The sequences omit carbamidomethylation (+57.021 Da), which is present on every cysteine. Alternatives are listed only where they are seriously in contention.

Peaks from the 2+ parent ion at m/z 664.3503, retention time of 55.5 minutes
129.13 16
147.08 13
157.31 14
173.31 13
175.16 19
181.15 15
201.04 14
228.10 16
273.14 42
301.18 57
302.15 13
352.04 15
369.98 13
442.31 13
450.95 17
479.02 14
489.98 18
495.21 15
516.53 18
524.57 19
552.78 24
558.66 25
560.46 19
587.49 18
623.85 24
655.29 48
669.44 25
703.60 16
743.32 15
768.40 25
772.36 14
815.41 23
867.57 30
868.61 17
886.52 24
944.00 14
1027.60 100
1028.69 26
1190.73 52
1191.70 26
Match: HYCVVLNPAVR
How sure: 99%
Elemental formula: C59H94N18O15S
Calculated monoisotopic mass: 1326.6867 Da
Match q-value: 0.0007
Protein match: Major vault protein (mvp, Q6P3L0)
Residues: 61-71
Organism: Danio rerio
Order taken from the database: P8-V10
Ion assignments:
y(1)	175.16
a(2)	273.14
b(2)	301.18
y(4)	442.31
precursor-H2O²⁺	655.29
y(6)	669.44
y(7)	768.40
b(6)	772.36
y(8)	867.57
y(8) iso1	868.61
b(7)	886.52
y(9)	1027.60
y(9) iso1	1028.69
y(10)	1190.73
y(10) iso1	1191.70

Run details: Sample origin: Danio rerio. Experimental condition: material: extracellular vesicles. Protease: trypsin. Acquired on LTQ Orbitrap with HCD. MS2 resolution: low (0.5 m/z tolerance).